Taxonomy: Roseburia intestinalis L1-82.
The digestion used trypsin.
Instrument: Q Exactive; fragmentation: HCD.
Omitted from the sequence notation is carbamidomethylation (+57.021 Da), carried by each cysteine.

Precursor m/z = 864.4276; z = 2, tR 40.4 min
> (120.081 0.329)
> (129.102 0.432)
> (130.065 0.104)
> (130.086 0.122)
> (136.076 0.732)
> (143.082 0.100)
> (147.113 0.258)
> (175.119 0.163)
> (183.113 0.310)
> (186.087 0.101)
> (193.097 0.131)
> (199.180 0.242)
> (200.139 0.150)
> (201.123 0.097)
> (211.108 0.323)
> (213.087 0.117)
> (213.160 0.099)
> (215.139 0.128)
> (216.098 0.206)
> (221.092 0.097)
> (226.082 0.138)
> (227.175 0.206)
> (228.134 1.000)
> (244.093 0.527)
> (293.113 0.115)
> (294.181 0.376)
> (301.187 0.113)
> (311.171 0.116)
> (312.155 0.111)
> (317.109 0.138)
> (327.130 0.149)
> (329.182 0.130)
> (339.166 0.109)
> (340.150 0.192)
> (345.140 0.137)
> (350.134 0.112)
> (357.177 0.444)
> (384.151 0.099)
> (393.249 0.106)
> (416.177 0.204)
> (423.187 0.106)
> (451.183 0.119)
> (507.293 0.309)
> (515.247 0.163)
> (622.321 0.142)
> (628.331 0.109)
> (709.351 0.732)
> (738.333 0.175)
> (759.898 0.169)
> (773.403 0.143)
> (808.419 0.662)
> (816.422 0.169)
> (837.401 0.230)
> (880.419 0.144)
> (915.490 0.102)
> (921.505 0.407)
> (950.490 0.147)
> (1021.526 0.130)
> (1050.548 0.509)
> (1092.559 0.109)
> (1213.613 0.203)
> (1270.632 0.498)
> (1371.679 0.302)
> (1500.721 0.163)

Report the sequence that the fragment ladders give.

The precursor, m/z 864.4276 with charge state 2+, has neutral mass 1726.841 Da.

y series | from C-terminus | start H2O + H+ (19.018):
y1 147.113: +128.095 = K
y2 294.181: +147.068 = F
y3 393.249: +99.068 = V
y4 507.293: +114.044 = N
y5 622.321: +115.028 = D
y6 709.351: +87.030 = S
y7 808.419: +99.068 = V
y8 921.505: +113.086 = L/I
y9 1050.548: +129.043 = E
y10 1213.613: +163.065 = Y
y11 1270.632: +57.019 = G
y12 1371.679: +101.047 = T
y13 1500.721: +129.042 = E
Gap from the last y ion to MH+: 227.13 = tentatively A + R, or L/I + N, or Q + V, order unknown

From a start of one proton (1.007), the b ions read from the N-terminal end:
b2 228.134: +227.127 = tentatively A + R, or L/I + N, or Q + V, order unknown
b3 357.177: +129.043 = E
b5 515.247: +158.070 = tentatively A + S, or G + T, order unknown

These singly charged ions give only part of the sequence: [227.127 Da]ETGYELVSDNVFK. I and L are not distinguished.

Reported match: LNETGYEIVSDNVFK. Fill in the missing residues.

227.127 Da is LN, whose residues add up to 227.127.
Whole peptide: calculated 1726.841 Da, measured 1726.841.

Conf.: high, 99%
Fragment annotation: y1+ at 147.113, y2+ at 294.181, y3+ at 393.249, y4+ at 507.293, y5+ at 622.321, y6+ at 709.351, y7+ at 808.419, y8+ at 921.505, y9+ at 1050.548, y10+ at 1213.613, y11+ at 1270.632, y12+ at 1371.679, y13+ at 1500.721, b2+ at 228.134, b3+ at 357.177, b5+ at 515.247, y1-H2O+ at 129.102, y1-NH3+ at 130.086, b2-NH3+ at 211.108, b3-H2O+ at 339.166, b3-NH3+ at 340.150, a2+ at 200.139, a3+ at 329.182, internal GY-CO at 193.097, internal IV at 213.160, internal NE-CO at 216.098, internal GY at 221.092, internal NE-H2O at 226.082, internal NE at 244.093, internal YE at 293.113, internal SDN at 317.109, internal NET-H2O at 327.130, internal NET at 345.140, internal GYE at 350.134, internal VSDN at 416.177, internal ETGY at 451.183, imm F at 120.081, imm Y at 136.076